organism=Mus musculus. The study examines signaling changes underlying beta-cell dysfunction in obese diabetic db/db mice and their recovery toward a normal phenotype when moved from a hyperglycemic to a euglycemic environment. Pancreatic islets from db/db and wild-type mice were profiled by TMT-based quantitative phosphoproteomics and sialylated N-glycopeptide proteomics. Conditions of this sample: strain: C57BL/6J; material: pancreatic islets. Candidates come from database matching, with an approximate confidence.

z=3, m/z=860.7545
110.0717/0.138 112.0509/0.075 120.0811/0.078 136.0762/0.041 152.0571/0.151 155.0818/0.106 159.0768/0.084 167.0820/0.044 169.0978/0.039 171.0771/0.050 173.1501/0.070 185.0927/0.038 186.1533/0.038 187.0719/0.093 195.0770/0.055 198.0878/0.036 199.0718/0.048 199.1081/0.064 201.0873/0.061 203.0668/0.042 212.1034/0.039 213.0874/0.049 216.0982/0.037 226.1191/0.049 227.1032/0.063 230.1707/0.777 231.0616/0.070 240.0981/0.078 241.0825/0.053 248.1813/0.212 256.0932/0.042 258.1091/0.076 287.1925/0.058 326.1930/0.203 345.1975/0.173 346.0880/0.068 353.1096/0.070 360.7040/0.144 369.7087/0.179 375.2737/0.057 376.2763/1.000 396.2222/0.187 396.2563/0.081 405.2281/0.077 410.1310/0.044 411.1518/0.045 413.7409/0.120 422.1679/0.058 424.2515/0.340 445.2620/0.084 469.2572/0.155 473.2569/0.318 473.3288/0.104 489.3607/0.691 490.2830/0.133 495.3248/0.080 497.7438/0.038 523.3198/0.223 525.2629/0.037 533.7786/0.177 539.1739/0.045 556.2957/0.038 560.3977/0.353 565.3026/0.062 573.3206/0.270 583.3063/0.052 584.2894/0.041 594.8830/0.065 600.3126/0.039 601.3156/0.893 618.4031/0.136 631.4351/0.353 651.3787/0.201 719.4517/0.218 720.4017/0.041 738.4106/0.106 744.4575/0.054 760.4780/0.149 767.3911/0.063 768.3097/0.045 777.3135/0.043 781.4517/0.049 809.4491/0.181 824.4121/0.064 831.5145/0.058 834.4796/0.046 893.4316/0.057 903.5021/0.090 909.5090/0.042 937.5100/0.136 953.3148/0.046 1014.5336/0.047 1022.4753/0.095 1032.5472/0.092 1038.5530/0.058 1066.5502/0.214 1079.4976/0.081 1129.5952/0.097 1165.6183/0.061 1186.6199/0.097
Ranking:
#1 [+229.1629]-GHVQSAQEVMGPES[+79.9663]DTELK[+229.1629], probability 99%
Molecular formula: C100[13C]8H177N26[15N]2O40PS
Monoisotopic mass: 2579.2344 Da
Precursor error: +2.8 ppm
Bond coverage: 14 of 18
Protein's organism: Mus musculus
Order taken from the database: M10-S14
Peaks accounted for: [(110.0717, "imm(H)"), (155.0818, "internal GP"), (159.0768, "internal SA"), (198.0878, "internal QS-H2O"), (199.1081, "internal PE-CO"), (216.0982, "internal QS"), (227.1032, "internal PE"), (230.1707, "tag ion"), (240.0981, "internal QE-H2O"), (258.1091, "internal QE"), (287.1925, "b1"), (326.1930, "b4^2"), (360.7040, "b5-H2O^2"), (369.7087, "b5^2"), (376.2763, "y1"), (396.2222, "b6-H2O^2"), (396.2563, "a2"), (405.2281, "b6^2"), (424.2515, "b2"), (469.2572, "b7^2"), (489.3607, "y2"), (495.3248, "a3"), (523.3198, "b3"), (525.2629, "b8-NH3^2"), (533.7786, "b8^2"), (565.3026, "y8-H3PO4^2"), (618.4031, "y3"), (651.3787, "b4"), (719.4517, "y4"), (720.4017, "b5-H2O"), (738.4106, "b5"), (781.4517, "a6"), (809.4491, "b6"), (834.4796, "y5"), (903.5021, "y6-H3PO4"), (909.5090, "a7"), (937.5100, "b7"), (1032.5472, "y7-H3PO4"), (1038.5530, "a8"), (1066.5502, "b8"), (1129.5952, "y8-H3PO4"), (1165.6183, "b9"), (1186.6199, "y9-H3PO4")]